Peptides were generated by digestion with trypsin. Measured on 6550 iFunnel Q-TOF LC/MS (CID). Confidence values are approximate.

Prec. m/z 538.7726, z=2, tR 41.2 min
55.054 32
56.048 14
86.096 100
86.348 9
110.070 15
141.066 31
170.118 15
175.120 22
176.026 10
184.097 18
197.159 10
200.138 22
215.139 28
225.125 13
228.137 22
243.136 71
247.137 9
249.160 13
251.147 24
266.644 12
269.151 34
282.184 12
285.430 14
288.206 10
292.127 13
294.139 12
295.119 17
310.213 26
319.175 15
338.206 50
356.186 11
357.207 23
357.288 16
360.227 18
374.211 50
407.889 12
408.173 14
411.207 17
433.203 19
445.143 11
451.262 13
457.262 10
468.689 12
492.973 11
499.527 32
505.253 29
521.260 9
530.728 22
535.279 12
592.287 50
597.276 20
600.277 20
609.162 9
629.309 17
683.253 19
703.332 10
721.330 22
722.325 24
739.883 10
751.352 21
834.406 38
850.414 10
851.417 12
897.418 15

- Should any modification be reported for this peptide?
  No modification to report.

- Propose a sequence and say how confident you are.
  ELLESMQAR [99%]

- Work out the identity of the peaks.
  86.096 L/I immonium; 175.120 y1; 215.139 a2; 225.125 b2-H2O; 243.136 b2; 338.206 b3-H2O; 374.211 y3; 505.253 y4; 592.287 y5; 703.332 b6; 721.330 y6; 834.406 y7